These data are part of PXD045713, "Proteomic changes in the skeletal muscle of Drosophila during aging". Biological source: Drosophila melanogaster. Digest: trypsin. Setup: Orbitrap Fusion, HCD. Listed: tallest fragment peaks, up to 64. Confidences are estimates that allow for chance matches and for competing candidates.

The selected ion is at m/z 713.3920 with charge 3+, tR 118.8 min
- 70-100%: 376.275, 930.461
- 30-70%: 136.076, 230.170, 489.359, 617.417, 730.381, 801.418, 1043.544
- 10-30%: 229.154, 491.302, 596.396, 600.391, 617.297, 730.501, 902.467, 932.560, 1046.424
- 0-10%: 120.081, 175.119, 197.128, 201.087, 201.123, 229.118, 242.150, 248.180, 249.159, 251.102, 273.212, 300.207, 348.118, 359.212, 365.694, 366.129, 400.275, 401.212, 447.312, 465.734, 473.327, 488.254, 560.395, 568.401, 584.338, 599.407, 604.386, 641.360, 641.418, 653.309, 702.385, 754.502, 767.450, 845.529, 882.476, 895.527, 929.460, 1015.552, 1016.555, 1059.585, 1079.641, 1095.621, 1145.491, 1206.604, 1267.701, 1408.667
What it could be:
* (+229.16)-EEEIAELYSDLQLK(+229.16) (prob. 99%)
Modified residues: a TMT 6/10/11-plex tag on the N-terminus and a TMT 6/10/11-plex tag on K14
Molecular formula: C90[13C]8H158N18[15N]2O32
Theoretical neutral mass: 2137.1560 Da
Protein match: Biogenesis of lysosome-related organelles complex 1 subunit 5 (Muted, Q0KI28)
Position in protein: 142-155
Protein's organism: Drosophila melanogaster
Measured neutral mass: 2137.154 Da
Order not shown by the fragments: none
Annotated peaks:
ion	m/z
imm Y	136.076
internal AE	201.087
internal DL-CO	201.123
internal DL	229.118
cleaved tag	230.170
internal LQ	242.150
internal YS	251.102
internal YSD-H2O	348.118
b1	359.212
internal YSD	366.129
y1	376.275
b2	488.254
y2	489.359
y3-H2O	599.407
y3-NH3	600.391
b3	617.297
y3	617.417
a4	702.385
b4	730.381
y4	730.501
b5	801.418
y5	845.529
a6	902.467
b6	930.461
y6	932.560
a7	1015.552
a7 M+1	1016.555
b7	1043.544
y7	1095.621
b8	1206.604
b10	1408.667